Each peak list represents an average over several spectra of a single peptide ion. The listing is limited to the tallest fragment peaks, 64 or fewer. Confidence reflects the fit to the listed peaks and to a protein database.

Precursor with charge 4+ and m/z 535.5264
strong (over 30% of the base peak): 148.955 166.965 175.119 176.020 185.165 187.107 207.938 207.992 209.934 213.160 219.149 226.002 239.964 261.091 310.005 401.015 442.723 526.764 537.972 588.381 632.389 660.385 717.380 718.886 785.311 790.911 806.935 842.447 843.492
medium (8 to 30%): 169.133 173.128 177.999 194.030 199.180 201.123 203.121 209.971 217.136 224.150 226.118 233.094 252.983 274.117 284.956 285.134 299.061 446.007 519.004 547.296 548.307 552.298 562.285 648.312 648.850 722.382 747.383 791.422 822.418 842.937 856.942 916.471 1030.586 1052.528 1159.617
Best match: MLERMELIAPAHVDNPFR, probable
Monoisotopic mass: 2138.0765 Da; Explained intensity: 12%; Cleavages seen: 6 of 17; Protein: Probable ATP-binding protein YheS (yheS, P63389); Stretches of unproven order: M1-I8, P10-A11, D14-F17
Ion assignments:
- y1, 175.12
- y5, 648.31
- y6, 747.38
- y7++, 442.72
- y9, 1052.53
- y9++, 526.76
- y10++, 562.29
- a2, 217.14

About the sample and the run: This one is from Escherichia coli. Method used for fragmentation: HCD.